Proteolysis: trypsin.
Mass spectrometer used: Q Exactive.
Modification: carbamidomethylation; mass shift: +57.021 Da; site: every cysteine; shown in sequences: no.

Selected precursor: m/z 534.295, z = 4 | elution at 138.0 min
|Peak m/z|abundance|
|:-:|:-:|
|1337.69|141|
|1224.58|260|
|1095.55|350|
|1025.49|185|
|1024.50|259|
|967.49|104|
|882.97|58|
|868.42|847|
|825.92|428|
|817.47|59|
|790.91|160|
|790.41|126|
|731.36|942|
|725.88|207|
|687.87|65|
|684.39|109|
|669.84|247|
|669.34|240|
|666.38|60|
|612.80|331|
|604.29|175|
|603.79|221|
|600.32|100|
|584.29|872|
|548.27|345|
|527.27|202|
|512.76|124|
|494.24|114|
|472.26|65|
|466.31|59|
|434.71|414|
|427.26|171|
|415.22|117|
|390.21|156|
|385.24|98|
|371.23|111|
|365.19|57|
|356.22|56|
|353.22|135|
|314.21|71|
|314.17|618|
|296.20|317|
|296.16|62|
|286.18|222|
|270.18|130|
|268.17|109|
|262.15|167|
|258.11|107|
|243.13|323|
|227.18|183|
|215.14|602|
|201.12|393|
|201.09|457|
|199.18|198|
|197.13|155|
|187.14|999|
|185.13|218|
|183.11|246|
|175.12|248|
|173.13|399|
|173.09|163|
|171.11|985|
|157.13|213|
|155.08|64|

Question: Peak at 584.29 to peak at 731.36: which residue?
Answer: The distance between the peaks is 147.07, which fits the residue mass of phenylalanine (F), 147.07.

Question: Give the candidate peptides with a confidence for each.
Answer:
#1 AVVTLAELLEAGVHFGHQSR (firm, 99%)

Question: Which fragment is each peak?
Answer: 157.13 [internal LA-CO], 171.11 [b(2)+], 173.09 [internal AE-CO], 173.13 [internal VT-CO], 175.12 [y(1)+], 183.11 [internal VT-H2O], 185.13 [internal LA], 187.14 [internal TL-CO], 197.13 [internal TL-H2O], 199.18 [internal LL-CO], 201.09 [internal AE], 201.12 [internal VT], 215.14 [internal TL], 227.18 [internal LL], 243.13 [internal EL], 258.11 [internal EAG], 262.15 [y(2)+], 268.17 [internal TLA-H2O], 270.18 [b(3)+], 286.18 [internal TLA], 296.20 [internal VTL-H2O], 314.17 [internal LAE], 314.21 [internal VTL], 353.22 [b(4)-H2O+], 356.22 [internal ELL], 365.19 [internal AGVH], 371.23 [b(4)+], 385.24 [internal VTLA], 390.21 [y(3)+], 415.22 [internal TLAE], 427.26 [internal LAEL], 434.71 [y(7)++], 466.31 [b(5)-H2O+], 512.76 [y(9)++], 527.27 [y(4)+], 548.27 [y(10)++], 584.29 [y(5)+], 612.80 [y(11)++], 666.38 [b(7)-H2O+], 669.34 [y(12)++], 669.84 [y(12)++ M+1], 684.39 [b(7)+], 725.88 [y(13)++], 731.36 [y(6)+], 790.41 [y(14)++], 790.91 [y(14)++ M+1], 825.92 [y(15)++], 868.42 [y(7)+], 967.49 [y(8)+], 1024.50 [y(9)+], 1095.55 [y(10)+], 1224.58 [y(11)+]

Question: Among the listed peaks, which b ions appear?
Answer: b2, b3, b4 and b7.

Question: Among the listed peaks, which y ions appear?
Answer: y1, y2, y3, y4, y5, y6, y7, y8, y9, y10, y11, y12, y13, y14 and y15.

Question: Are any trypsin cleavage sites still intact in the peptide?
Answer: None were missed.